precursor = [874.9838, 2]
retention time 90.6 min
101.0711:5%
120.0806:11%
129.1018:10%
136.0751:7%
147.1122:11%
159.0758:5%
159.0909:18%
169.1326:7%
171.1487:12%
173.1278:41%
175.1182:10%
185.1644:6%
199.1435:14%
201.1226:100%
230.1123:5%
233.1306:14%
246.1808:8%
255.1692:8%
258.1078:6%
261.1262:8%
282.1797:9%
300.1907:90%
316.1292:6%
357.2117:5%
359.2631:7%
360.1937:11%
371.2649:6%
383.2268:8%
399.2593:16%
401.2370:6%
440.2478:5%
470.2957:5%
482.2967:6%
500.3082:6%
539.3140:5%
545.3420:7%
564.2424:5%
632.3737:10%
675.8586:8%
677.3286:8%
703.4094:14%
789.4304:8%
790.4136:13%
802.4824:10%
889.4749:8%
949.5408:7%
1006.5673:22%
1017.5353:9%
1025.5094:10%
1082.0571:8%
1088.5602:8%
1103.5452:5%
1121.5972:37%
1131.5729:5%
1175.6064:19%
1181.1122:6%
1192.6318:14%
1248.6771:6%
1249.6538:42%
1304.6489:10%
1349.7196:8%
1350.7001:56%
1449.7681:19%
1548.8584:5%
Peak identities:
147.1122	y1 +K
246.1808	y2 +V
802.4824	y7
949.5408	y8 +F
1006.5673	y9 +G
1121.5972	y10 +N(+0.98)
1192.6318	y11 +A
1249.6538	y12 +G
1350.7001	y13 +T
675.8586	y13²⁺
1449.7681	y14 +V
201.1226	b2 +TV
300.1907	b3 +V
399.2593	b4 +V
500.3082	b5 +T
129.1018	y1-H2O
1175.6064	y11-NH3
282.1797	b3-H2O
482.2967	b5-H2O
539.3140	b6-H2O
173.1278	a2
371.2649	a4
159.0758	int. TG
171.1487	int. VV-CO
199.1435	int. VV
230.1123	int. TGA
357.2117	int. VVTG
120.0806	Imm-F
159.0909	Imm-W
Top candidate: TVVVTGAN(+0.98)GFIASWVVK, 0.99
PTMs: deamidation on N8; Precursor error: +1.2 ppm; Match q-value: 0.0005; Protein: NAD-dependent epimerase/dehydratase domain-containing protein (AXG93_402s1490, A0A176WF21); Location: 8-24

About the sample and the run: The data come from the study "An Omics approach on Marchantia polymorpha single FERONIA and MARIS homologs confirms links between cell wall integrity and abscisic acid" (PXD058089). Organism: Marchantia polymorpha. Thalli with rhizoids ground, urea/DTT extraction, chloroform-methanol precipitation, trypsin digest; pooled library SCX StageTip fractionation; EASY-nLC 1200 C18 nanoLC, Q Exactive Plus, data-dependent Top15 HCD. Recorded for this sample: run type: fraction series; material: thallus with rhizoids; pooled conditions: Tak-1, Tak-2, Mpfer-1, Mpmri-1; extract: strong cation exchange fractionation; fraction: SCX fraction 8. Enzyme used for proteolysis: trypsin. Instrument = Q Exactive Plus; fragmentation = HCD.